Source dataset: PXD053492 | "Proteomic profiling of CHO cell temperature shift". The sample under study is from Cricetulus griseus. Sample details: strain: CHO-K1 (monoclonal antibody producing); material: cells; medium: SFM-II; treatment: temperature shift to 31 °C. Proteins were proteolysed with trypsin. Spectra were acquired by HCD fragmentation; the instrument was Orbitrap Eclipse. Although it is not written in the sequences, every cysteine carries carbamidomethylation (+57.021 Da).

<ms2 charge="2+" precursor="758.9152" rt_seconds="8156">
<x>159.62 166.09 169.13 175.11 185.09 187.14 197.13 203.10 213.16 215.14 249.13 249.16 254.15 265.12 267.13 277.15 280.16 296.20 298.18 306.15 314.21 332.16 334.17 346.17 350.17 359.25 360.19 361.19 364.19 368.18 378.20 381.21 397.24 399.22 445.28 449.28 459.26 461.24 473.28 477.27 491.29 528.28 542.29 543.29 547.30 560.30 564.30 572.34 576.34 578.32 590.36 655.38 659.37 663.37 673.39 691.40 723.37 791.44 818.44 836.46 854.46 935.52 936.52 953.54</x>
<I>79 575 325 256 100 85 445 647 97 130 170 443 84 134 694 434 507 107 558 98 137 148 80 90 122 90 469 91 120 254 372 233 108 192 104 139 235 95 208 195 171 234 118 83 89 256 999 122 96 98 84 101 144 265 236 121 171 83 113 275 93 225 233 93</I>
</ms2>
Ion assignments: 166.09 is y1, 169.13 is int VP-CO, 175.11 is int TT-CO, 185.09 is int TT-H2O, 187.14 is int TL-CO, 197.13 is int VP, 203.10 is int TT, 213.16 is int LV, 215.14 is int TL, 249.13 is y2-H2O, 249.16 is a2, 265.12 is int YT, 267.13 is y2, 277.15 is b2, 280.16 is int PVT-H2O, 296.20 is int VPV, 298.18 is int PVT, 314.21 is int TLV, 350.17 is y3-H2O, 360.19 is b3-H2O, 368.18 is y3, 378.20 is b3, 397.24 is int VPVT, 399.22 is int PVTT, 459.26 is int YVPV, 461.24 is int TYVP, 473.28 is b4-H2O, 477.27 is int YTLV, 491.29 is b4, 564.30 is y5, 572.34 is b5-H2O, 590.36 is b5, 663.37 is y6, 673.39 is b6-H2O, 691.40 is b6, 836.46 is b7-H2O, 854.46 is b7, 935.52 is b8-H2O, 936.52 is b8-H2O M+1, 953.54 is b8
Candidate: LYTLVTYVPVTTF (99%)
Mods: none
Monoisotopic mass: 1515.8225 Da
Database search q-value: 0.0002
Neutral mass: 1515.816 Da
Stretches of unproven order: L1-Y2, P9-V10